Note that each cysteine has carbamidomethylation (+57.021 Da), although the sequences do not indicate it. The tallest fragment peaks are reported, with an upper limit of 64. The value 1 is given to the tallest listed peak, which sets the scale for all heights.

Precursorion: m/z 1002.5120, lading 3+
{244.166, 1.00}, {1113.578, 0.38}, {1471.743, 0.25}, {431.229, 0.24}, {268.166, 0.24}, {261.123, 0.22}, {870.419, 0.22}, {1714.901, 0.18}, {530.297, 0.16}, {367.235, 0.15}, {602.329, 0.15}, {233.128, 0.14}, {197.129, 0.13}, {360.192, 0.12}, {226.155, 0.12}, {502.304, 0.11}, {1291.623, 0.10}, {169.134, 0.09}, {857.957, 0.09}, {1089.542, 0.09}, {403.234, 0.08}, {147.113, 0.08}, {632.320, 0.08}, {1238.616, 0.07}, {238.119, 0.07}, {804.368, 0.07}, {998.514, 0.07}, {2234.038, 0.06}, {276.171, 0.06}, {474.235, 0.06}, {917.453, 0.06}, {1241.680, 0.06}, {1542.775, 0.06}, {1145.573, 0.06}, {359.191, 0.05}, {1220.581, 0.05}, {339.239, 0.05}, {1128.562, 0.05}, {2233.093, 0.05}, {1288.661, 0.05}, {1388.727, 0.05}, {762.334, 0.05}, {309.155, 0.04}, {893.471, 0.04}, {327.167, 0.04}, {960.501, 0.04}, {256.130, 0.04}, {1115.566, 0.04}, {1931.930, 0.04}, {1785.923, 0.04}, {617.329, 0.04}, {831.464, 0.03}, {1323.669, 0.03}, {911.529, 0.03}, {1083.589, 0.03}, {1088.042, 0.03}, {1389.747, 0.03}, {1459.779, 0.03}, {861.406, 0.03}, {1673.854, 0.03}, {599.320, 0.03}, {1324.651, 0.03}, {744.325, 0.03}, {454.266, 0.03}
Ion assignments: 147.11 [y1], 244.17 [y2], 359.19 [y3], 632.32 [y6], 804.37 [y8], 917.45 [y9], 1113.58 [y11], 1241.68 [y12], 1459.78 [y14], 1714.90 [y17], 857.96 [y17 2+], 1785.92 [y18], 893.47 [y18 2+], 1088.04 [y21 2+], 1238.62 [y24 2+], 1323.67 [y26 2+], 261.12 [b2], 360.19 [b3], 431.23 [b4], 530.30 [b5], 617.33 [b6], 831.46 [b8], 960.50 [b9], 1089.54 [b10], 1220.58 [b11], 1291.62 [b12], 226.16 [y2-H2O], 998.51 [y10-H2O], 599.32 [b6-H2O], 233.13 [a2], 403.23 [a4], 502.30 [a5], 169.13 [internal-PV-CO], 197.13 [internal-PV], 238.12 [internal-PGT-H2O], 256.13 [internal-PGT], 268.17 [internal-PVA], 276.17 [internal-FK], 327.17 [internal-APGT], 367.24 [internal-PVAV], 454.27 [internal-PVAVS], 474.24 [internal-PGTAF], 602.33 [internal-PGTAFK]
Sequence: YPVAVSTLEEMAPGTAFKPVIGDSSVDPK
Chance of being right: 0.98
Mods: none
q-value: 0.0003
Protein: 2-oxoadipate dehydrogenase complex component E1 (Dhtkd1, Q4KLP0)
Taxon: Rattus norvegicus
Measured neutral mass: 3004.514 Da

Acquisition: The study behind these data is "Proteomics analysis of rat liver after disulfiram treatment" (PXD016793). Biological source: Rattus norvegicus. Sample details: strain: Sprague-Dawley; material: liver; treatment: none (standard diet alone); dose: 0 mg/kg body weight; medium: standard diet; time: 12 weeks. For digestion, trypsin was used. Instrument: Q Exactive, HCD.